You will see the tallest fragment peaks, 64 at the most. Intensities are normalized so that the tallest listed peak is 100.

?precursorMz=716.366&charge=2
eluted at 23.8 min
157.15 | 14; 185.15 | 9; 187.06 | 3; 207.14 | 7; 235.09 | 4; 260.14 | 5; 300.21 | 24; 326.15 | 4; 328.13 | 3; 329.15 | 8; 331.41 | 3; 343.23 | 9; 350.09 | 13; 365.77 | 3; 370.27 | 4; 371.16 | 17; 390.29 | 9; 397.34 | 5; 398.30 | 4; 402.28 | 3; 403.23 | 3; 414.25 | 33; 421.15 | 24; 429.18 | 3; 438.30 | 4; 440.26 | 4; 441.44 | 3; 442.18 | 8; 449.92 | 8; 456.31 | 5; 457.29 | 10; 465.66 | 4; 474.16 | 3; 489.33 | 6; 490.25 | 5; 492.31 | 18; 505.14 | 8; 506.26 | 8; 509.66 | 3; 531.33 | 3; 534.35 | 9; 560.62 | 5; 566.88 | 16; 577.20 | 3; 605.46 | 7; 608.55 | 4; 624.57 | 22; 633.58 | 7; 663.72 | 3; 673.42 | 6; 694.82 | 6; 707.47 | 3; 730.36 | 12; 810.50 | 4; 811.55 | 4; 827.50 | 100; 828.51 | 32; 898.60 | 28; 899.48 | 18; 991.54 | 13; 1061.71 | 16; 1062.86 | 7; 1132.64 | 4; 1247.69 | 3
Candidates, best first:
1) AIDAYAPPKDSQR - 0.99
Molecular formula: C62H98N18O21
Share of listed intensity explained: 66%
Cleavages seen: 9 of 12
From protein: 3',5'-cyclic-nucleotide phosphodiesterase (KEC54_10155, A0A1P8QVM0)
Protein positions: 75-87
Neutral mass: 1430.717 Da
Stretches of unproven order: A1-I2, S11-R13
Fragment annotation: 157.15 a2 or y1-H2O, 185.15 b2, 300.21 b3, 343.23 a4, 365.77 y6++, 371.16 b4, 390.29 y3, 414.25 y7++, 449.92 y8++, 505.14 y4, 531.33 y9++, 534.35 b5, 566.88 y10++, 605.46 b6, 624.57 y11++, 633.58 y5, 707.47 precursor-H2O++, 730.36 y6, 810.50 y7-NH3, 827.50 y7, 828.51 y7 M+1, 898.60 y8, 899.48 y8 M+1, 1061.71 y9, 1062.86 y9 M+1, 1132.64 y10, 1247.69 y11

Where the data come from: Sample species: Methylorubrum extorquens PA1. Experimental condition: strain: PA1; material: bacterial cells. The proteins had been digested by trypsin. MS2 spectra: HCD, acquired on Orbitrap Fusion. Fragments were measured at unit resolution, so match them within 0.5 m/z.